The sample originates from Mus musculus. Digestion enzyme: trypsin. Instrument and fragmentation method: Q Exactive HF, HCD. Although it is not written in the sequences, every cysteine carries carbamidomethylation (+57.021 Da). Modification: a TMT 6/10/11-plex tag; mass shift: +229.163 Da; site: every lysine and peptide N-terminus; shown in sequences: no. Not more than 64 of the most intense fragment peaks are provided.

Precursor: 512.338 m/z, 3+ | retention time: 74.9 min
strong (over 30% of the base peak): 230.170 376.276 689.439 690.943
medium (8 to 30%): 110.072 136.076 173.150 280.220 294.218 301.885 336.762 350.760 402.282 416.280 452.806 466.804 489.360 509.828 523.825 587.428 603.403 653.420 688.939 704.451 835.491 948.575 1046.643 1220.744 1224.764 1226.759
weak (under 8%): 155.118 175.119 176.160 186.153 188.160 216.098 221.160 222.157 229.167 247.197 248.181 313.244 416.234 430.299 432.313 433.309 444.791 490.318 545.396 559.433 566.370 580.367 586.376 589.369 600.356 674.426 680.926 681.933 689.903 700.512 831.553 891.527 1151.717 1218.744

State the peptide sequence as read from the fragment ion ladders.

Precursor record: m/z 512.338 | charge 3+ | neutral mass 1533.992 Da.

From a start of water plus a proton (19.018), the y ions read from the C-terminal end:
y1 376.276: +357.258 = K(+229.16)
y2 489.360: +113.084 = L/I
y3 603.403: +114.043 = N
y4 704.451: +101.048 = T
y5 835.491: +131.040 = M
y6 948.575: +113.084 = L/I
How far from the last y ion to MH+? 586.42 = K(+229.16) with the terminal +229.16

Start at 1.007 (a proton) and follow the b series from the N-terminus:
b1 587.428: +586.421 = K(+229.16) with the terminal +229.16
b2 700.512: +113.084 = L/I
b3 831.553: +131.041 = M
b5 1046.643: +215.090 = maybe N + T, or Q + S; order not shown
(MH+ - H2O) less the final b ion: 470.35 = maybe K(+229.16) + L/I; order not shown

The match is KLMTNLK (calculated mass 1533.989 Da). Note that the steps do not separate L from I.

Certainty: 0.99
Fragment annotation: 230.170 intact tag | 294.218 b1^2 | 350.760 b2^2 | 376.276 y1 | 416.280 b3^2 | 466.804 b4^2 | 489.360 y2 | 523.825 b5^2 | 559.433 a1 | 580.367 b6^2 | 586.376 y3-NH3 | 587.428 b1 | 603.403 y3 | 700.512 b2 | 704.451 y4 | 831.553 b3 | 835.491 y5 | 948.575 y6 | 1046.643 b5